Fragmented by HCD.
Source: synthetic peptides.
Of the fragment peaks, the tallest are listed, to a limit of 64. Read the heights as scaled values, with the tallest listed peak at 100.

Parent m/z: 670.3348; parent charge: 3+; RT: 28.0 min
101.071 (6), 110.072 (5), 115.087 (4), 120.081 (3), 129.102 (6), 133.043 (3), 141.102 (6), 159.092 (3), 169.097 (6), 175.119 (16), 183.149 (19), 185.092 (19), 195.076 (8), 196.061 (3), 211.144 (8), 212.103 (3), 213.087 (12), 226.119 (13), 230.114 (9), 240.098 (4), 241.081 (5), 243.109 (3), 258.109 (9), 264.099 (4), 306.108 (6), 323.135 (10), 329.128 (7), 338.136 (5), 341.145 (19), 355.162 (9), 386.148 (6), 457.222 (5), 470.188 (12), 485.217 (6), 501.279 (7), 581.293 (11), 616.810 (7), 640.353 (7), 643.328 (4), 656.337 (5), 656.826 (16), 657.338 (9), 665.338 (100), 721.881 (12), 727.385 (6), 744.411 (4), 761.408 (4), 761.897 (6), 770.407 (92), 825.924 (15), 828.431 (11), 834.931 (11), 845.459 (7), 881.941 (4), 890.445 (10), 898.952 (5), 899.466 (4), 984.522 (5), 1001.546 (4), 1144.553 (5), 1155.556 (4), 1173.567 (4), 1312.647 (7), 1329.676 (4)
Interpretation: DPQEPLPAC(cam)GVTSPATGRR - 99%
Formula: C83H137N27O29S | Mass error: +1.5 ppm | Matched intensity: 87% | Backbone bonds with an ion: 11 of 18 | Neutral mass: 2007.983 Da | Residues the ladder does not order: D1-P2, G10-V11, S13-R18
Annotated peaks:
Imm-Q	101.071
Imm-C(cam)	133.043
internal PA-CO	141.102
internal PA	169.097
y1	175.119
internal PL-CO	183.149
a2	185.092
b2-H2O	195.076
internal PL	211.144
internal ATG-H2O	212.103
b2	213.087
internal PQ	226.119
internal ATG	230.114
internal QE-H2O	240.098
internal QE	258.109
b3-H2O	323.135
internal PAC(cam)	329.128
b3	341.145
internal PQE	355.162
internal PAC(cam)G	386.148
b4	470.188
internal PAC(cam)GV	485.217
y10²⁺	501.279
y11²⁺	581.293
y12²⁺	616.810
y6-NH3	640.353
y13-H2O²⁺	656.337
y13-NH3²⁺	656.826
y13²⁺	665.338
y14²⁺	721.881
y7-NH3	727.385
y7	744.411
y15-H2O²⁺	761.408
y15-NH3²⁺	761.897
y15²⁺	770.407
y16-H2O²⁺	825.924
y8-NH3	828.431
y16²⁺	834.931
y8	845.459
y17-NH3²⁺	890.445
y17²⁺	898.952
y10-NH3	984.522
y10	1001.546
y11-NH3	1144.553
y13-NH3	1312.647
y13	1329.676